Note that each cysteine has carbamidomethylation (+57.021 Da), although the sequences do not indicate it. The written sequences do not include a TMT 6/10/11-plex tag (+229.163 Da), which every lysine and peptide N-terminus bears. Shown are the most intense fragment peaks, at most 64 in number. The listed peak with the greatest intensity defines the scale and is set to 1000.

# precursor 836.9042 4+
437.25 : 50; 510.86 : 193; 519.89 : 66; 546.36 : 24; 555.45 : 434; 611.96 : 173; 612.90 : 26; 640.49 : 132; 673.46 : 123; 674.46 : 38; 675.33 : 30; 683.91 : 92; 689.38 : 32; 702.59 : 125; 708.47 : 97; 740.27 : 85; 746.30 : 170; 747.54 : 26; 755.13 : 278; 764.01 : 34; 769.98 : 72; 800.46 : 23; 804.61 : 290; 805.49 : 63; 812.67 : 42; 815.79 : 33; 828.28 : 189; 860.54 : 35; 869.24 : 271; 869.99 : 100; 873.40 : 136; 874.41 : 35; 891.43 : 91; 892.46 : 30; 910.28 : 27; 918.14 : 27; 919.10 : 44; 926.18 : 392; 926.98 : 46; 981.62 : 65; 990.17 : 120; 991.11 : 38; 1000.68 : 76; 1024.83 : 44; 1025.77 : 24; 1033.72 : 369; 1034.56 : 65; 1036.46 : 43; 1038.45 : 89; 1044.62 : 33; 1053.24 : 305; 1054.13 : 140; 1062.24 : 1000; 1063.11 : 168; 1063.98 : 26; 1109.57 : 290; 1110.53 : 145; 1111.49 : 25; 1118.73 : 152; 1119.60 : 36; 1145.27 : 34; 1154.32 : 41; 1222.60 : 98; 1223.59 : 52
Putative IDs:
1) CIGDESFALGSQNEVYCLDDFYRK | 0.99
Mods: only the fixed ones; Formula: C141[13C]8H224N34[15N]2O47S2; Monoisotopic mass: 3343.5895 Da; Matched intensity: 69%; Bonds covered: 9 of 23; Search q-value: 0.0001; Protein: Filamin-binding LIM protein 1 (FBLIM1, Q8WUP2); Protein positions: 275-298; Measured neutral mass: 3343.588 Da; Residues whose order the peaks leave open: C1-S6, N13-V15, C17-K24
Fragment assignments: 1062.24 y15 2+, 555.45 b8 2+, 926.18 y12 2+, 1033.72 y14 2+, 1053.24 y15-H2O 2+, 1109.57 b8, 804.61 y10 2+ or b5, 755.13 y9 2+, 869.24 y11 2+ or b14 2+, 746.30 y16 3+, 1118.73 y16 2+, 1110.53 b8 M+1, 873.40 b6-H2O, 640.49 b10 2+, 673.46 y8 2+, 990.17 y13 2+, 1222.60 b9, 708.47 y15 3+, 891.43 b6, 1038.45 b7, 1000.68 b16 2+, 1223.59 b9 M+1, 919.10 b15 2+, 1154.32 y17 2+, 874.41 b6-H2O M+1, 892.46 b6 M+1

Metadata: The sample was prepared from Homo sapiens. Protease for the digest: trypsin. Acquired on Orbitrap Fusion Lumos with CID. Fragment tolerance: 0.5 m/z.